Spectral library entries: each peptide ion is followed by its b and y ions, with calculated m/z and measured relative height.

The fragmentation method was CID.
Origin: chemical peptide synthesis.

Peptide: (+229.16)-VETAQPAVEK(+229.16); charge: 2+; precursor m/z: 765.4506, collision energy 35
* 329.239	2200 [b1]
* 376.276	4199 [y1]
* 458.281	4900 [b2]
* 505.318	3899 [y2]
* 559.329	3501 [b3]
* 604.387	2300 [y3]
* 630.366	6001 [b4]
* 675.424	1400 [y4]
* 758.425	6499 [b5]
* 772.477	10000 [y5]
* 855.477	400 [b6]
* 900.535	1801 [y6]
* 926.514	1400 [b7]
* 971.572	3301 [y7]
* 1025.583	2200 [b8]
* 1072.620	3899 [y8]
* 1154.625	2900 [b9]
* 1201.663	3701 [y9]

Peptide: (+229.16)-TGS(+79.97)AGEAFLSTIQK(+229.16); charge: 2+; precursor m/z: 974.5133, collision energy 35
* 331.218	909 [b1]
* 376.276	6361 [y1]
* 388.239	606 [b2]
* 504.334	1514 [y2]
* 555.238	606 [b3]
* 568.847	303 [y8^2]
* 617.418	1818 [y3]
* 626.275	606 [b4]
* 633.369	606 [y9^2]
* 683.296	1514 [b5]
* 697.398	606 [y11^2]
* 718.466	1818 [y4]
* 780.897	1212 [y12^2]
* 805.498	4545 [y5]
* 809.408	1212 [y13^2]
* 812.339	3029 [b6]
* 883.376	3332 [b7]
* 918.582	10000 [y6]
* 1030.444	1212 [b8]
* 1065.651	2727 [y7]
* 1136.688	4545 [y8]
* 1143.528	1818 [b9]
* 1230.561	606 [b10]
* 1265.730	909 [y9]
* 1322.752	2121 [y10]
* 1331.608	303 [b11]
* 1393.789	3029 [y11]
* 1444.692	606 [b12]
* 1572.751	1514 [b13]

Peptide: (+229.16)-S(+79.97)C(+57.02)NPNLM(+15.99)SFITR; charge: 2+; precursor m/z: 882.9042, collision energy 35
* 276.167	500 [y2]
* 385.697	500 [y6^2]
* 389.251	600 [y3]
* 397.169	1600 [b1]
* 442.239	600 [y7^2]
* 499.260	700 [y8^2]
* 536.319	1500 [y4]
* 547.787	300 [y9^2]
* 557.199	900 [b2]
* 623.351	2800 [y5]
* 671.242	8999 [b3]
* 684.824	300 [y11^2]
* 768.295	800 [b4]
* 770.387	2200 [y6]
* 995.422	2500 [b6]
* 997.514	500 [y8]
* 1094.566	10000 [y9]
* 1142.457	1100 [b7]
* 1208.609	2200 [y10]
* 1229.489	300 [b8]
* 1368.640	2300 [y11]
* 1376.558	300 [b9]
* 1489.642	800 [b10]
* 1590.689	200 [b11]

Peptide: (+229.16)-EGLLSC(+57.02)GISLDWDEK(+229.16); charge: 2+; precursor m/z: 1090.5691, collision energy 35
* 359.213	800 [b1]
* 376.276	1500 [y1]
* 416.234	1100 [b2]
* 505.318	6201 [y2]
* 529.318	2900 [b3]
* 620.345	1000 [y3]
* 642.402	2900 [b4]
* 729.434	1600 [b5]
* 806.425	10000 [y4]
* 889.465	1200 [b6]
* 921.452	2500 [y5]
* 946.487	2200 [b7]
* 1034.536	1500 [y6]
* 1059.571	4199 [b8]
* 1121.568	3899 [y7]
* 1146.603	1400 [b9]
* 1234.652	600 [y8]
* 1259.687	800 [b10]
* 1291.673	2200 [y9]
* 1374.714	8999 [b11]
* 1451.704	1700 [y10]
* 1538.736	3101 [y11]
* 1560.793	500 [b12]
* 1651.820	1200 [y12]
* 1675.820	4299 [b13]
* 1764.904	200 [y13]
* 1804.862	900 [b14]
* 1821.925	1000 [y14]

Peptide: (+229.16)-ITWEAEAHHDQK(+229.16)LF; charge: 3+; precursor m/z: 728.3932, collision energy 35
* 343.254	980 [b1]
* 440.260	196 [y5^2]
* 444.302	784 [b2]
* 508.790	6863 [y6^2]
* 577.319	4508 [y7^2]
* 584.303	3725 [b8^2]
* 612.838	6273 [y8^2]
* 630.381	3137 [b3]
* 636.428	4508 [y3]
* 652.833	4312 [b9^2]
* 677.359	1568 [y9^2]
* 710.346	10000 [b10^2]
* 712.878	8039 [y10^2]
* 759.424	2941 [b4]
* 764.487	4312 [y4]
* 774.376	2549 [b11^2]
* 777.399	784 [y11^2]
* 830.461	1372 [b5]
* 870.439	784 [y12^2]
* 879.514	6078 [y5]
* 920.963	2744 [y13^2]
* 953.005	588 [b12^2]
* 959.504	5883 [b6]
* 1016.573	4117 [y6]
* 1030.541	5883 [b7]
* 1153.632	588 [y7]
* 1167.600	2744 [b8]
* 1224.669	196 [y8]

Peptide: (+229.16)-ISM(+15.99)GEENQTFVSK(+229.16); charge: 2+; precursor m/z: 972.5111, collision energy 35
* 343.254	2886 [b1]
* 376.276	5000 [y1]
* 430.286	2307 [b2]
* 463.308	10000 [y2]
* 562.376	5190 [y3]
* 577.322	1538 [b3]
* 591.322	769 [y8^2]
* 634.343	577 [b4]
* 655.843	577 [y9^2]
* 684.354	769 [y10^2]
* 709.445	4807 [y4]
* 757.872	961 [y11^2]
* 763.386	2693 [b5]
* 801.388	2307 [y12^2]
* 810.492	5386 [y5]
* 892.428	4614 [b6]
* 938.551	5962 [y6]
* 1006.471	1731 [b7]
* 1052.594	5962 [y7]
* 1134.530	1731 [b8]
* 1181.636	3655 [y8]
* 1235.578	1538 [b9]
* 1310.679	769 [y9]
* 1367.700	3076 [y10]
* 1382.646	3076 [b10]
* 1481.714	5000 [b11]
* 1514.736	1154 [y11]
* 1568.746	2693 [b12]
* 1601.768	4231 [y12]

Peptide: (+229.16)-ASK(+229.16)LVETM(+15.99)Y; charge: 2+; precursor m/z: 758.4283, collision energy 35
* 301.207	500 [b1]
* 329.117	300 [y2]
* 388.239	200 [b2]
* 430.164	2100 [y3]
* 479.328	3701 [b5^2]
* 543.850	10000 [b6^2]
* 559.207	200 [y4]
* 594.374	8901 [b7^2]
* 667.891	7798 [b8^2]
* 745.497	600 [b3]
* 858.581	1200 [b4]
* 957.650	2700 [b5]
* 1086.692	2400 [b6]
* 1128.617	300 [y7]
* 1187.740	900 [b7]
* 1215.649	500 [y8]

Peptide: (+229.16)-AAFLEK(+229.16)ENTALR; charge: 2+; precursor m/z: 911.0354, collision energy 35
* 288.203	200 [y2]
* 301.207	1899 [b1]
* 359.240	1100 [y3]
* 372.244	2700 [b2]
* 460.288	400 [y4]
* 519.313	5000 [b3]
* 530.819	1200 [y7^2]
* 559.852	500 [b6^2]
* 574.331	3101 [y5]
* 595.341	1200 [y8^2]
* 624.374	2800 [b7^2]
* 632.397	1600 [b4]
* 651.883	400 [y9^2]
* 681.395	900 [b8^2]
* 703.373	1200 [y6]
* 725.417	2400 [y10^2]
* 731.919	2200 [b9^2]
* 761.440	10000 [b5]
* 767.438	700 [b10^2]
* 823.980	7500 [b11^2]
* 1060.631	3101 [y7]
* 1118.697	1100 [b6]
* 1189.674	1400 [y8]
* 1247.740	2300 [b7]
* 1302.758	200 [y9]
* 1361.783	300 [b8]
* 1449.826	300 [y10]
* 1462.831	300 [b9]
* 1520.863	600 [y11]
* 1646.952	3101 [b11]

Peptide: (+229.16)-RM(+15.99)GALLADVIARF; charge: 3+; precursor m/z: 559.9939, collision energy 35
* 322.187	556 [y2]
* 387.728	1112 [b5^2]
* 393.224	1112 [y3]
* 444.270	2223 [b6^2]
* 479.789	1667 [b7^2]
* 506.309	6670 [y4]
* 533.307	1112 [b2]
* 537.302	10000 [b8^2]
* 544.827	1112 [y10^2]
* 586.837	3335 [b9^2]
* 605.377	7781 [y5]
* 643.379	2223 [b10^2]
* 646.855	556 [y12^2]
* 678.897	1112 [b11^2]
* 720.404	3891 [y6]
* 756.948	1112 [b12^2]
* 791.441	3335 [y7]
* 904.525	1112 [y8]

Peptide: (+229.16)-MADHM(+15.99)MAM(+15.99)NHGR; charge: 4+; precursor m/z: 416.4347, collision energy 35
* 175.119	1250 [y1]
* 185.103	1250 [y3^2]
* 232.140	3750 [y2]
* 327.135	1250 [y8^3]
* 342.670	10000 [b4^2]
* 351.161	3750 [y6^2]
* 361.211	2500 [b1]
* 369.199	3750 [y3]
* 372.821	5000 [y9^3]
* 477.866	2500 [b10^3]
* 481.708	3750 [b6^2]
* 483.242	2500 [y4]
* 490.199	5000 [y8^2]
* 517.227	3750 [b7^2]
* 547.275	8750 [b3]
* 558.728	1250 [y9^2]
* 684.334	2500 [b4]

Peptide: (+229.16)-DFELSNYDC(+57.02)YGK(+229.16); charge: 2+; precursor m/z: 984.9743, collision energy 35
* 345.197	2000 [b1]
* 376.276	1400 [y1]
* 433.297	1600 [y2]
* 492.266	1000 [b2]
* 517.744	100 [y6^2]
* 596.361	1000 [y3]
* 621.308	5698 [b3]
* 734.392	3401 [b4]
* 739.345	700 [y10^2]
* 756.391	10000 [y4]
* 812.879	500 [y11^2]
* 821.424	1600 [b5]
* 871.418	2900 [y5]
* 935.467	1801 [b6]
* 1034.481	1700 [y6]
* 1098.531	1700 [b7]
* 1148.524	2400 [y7]
* 1213.557	7598 [b8]
* 1235.556	4500 [y8]
* 1348.641	3501 [y9]
* 1373.588	700 [b9]
* 1477.683	700 [y10]
* 1536.651	600 [b10]
* 1593.673	500 [b11]
* 1624.751	1500 [y11]

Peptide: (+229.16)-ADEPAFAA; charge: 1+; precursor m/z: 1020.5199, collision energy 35
* 301.207	400 [b1]
* 416.234	6499 [b2]
* 476.250	400 [y5]
* 545.277	7598 [b3]
* 642.330	800 [b4]
* 713.367	4299 [b5]
* 860.435	10000 [b6]
* 931.472	9199 [b7]

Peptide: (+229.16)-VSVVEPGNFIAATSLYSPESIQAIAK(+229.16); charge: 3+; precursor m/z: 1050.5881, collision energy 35
* 376.276	4751 [y1]
* 380.250	500 [y5^2]
* 447.313	3000 [y2]
* 515.339	750 [b3]
* 544.829	250 [y8^2]
* 560.397	1000 [y3]
* 593.356	1000 [y9^2]
* 614.407	2000 [b4]
* 631.434	1500 [y4]
* 718.403	500 [y11^2]
* 743.450	4751 [b5]
* 759.493	3750 [y5]
* 774.945	750 [y12^2]
* 818.461	250 [y13^2]
* 840.503	750 [b6]
* 872.577	1500 [y6]
* 897.524	750 [b7]
* 904.504	1000 [y15^2]
* 959.609	2000 [y7]
* 996.564	3750 [y17^2]
* 1011.567	3501 [b8]
* 1070.099	1000 [y18^2]
* 1088.651	750 [y8]
* 1127.120	750 [y19^2]
* 1155.631	500 [y20^2]
* 1158.636	1750 [b9]
* 1185.704	10000 [y9]
* 1204.157	1500 [y21^2]
* 1268.678	500 [y22^2]
* 1271.720	2749 [b10]
* 1272.736	10000 [y10]
* 1318.213	1000 [y23^2]
* 1342.757	1250 [b11]
* 1367.747	500 [y24^2]
* 1411.263	500 [y25^2]
* 1413.794	1250 [b12]
* 1435.799	5752 [y11]
* 1514.842	1250 [b13]
* 1548.883	750 [y12]
* 1601.874	250 [b14]
* 1635.916	250 [y13]
* 1714.958	2000 [b15]
* 1878.021	2250 [b16]
* 1879.037	1250 [y16]
* 1965.053	750 [b17]